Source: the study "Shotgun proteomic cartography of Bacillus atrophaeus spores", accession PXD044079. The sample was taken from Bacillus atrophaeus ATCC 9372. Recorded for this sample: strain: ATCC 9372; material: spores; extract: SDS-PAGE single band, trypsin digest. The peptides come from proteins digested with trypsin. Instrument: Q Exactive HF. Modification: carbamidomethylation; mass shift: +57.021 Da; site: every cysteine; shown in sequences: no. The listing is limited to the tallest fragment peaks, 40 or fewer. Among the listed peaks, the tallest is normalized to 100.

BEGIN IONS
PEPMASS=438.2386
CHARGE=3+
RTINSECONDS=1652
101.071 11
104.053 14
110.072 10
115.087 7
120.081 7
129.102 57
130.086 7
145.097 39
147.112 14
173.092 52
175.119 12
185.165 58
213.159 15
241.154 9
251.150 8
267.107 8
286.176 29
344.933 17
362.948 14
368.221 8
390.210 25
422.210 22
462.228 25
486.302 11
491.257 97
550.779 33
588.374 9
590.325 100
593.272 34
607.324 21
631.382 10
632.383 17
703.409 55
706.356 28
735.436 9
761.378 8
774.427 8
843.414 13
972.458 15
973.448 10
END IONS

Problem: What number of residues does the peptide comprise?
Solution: 11 amino acid residues.

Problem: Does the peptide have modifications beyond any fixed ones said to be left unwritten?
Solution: Modifications to report: none.

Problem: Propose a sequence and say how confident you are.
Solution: VIKEHLMTGER
Assignment confidence: 99%

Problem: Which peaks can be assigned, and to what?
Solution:
y1	175.119
y4	462.228
y5	593.272
y6	706.356
y7	843.414
y7²⁺	422.210
y8	972.458
y9²⁺	550.779
y10²⁺	607.324
b2	213.159
b5-NH3	590.325
b6-NH3	703.409
a2	185.165
internal-HL	251.150
internal-EH	267.107
immonium M	104.053
immonium H	110.072

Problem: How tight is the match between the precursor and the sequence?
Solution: Calculated m/z: 438.2396; error: -2.2 ppm.

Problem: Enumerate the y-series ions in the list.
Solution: y1, y4, y5, y6, y7, y8, y9 and y10.

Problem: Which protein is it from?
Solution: YkhA (BATR1942_04200, A0ABN3Z8I7), residues 96 to 106.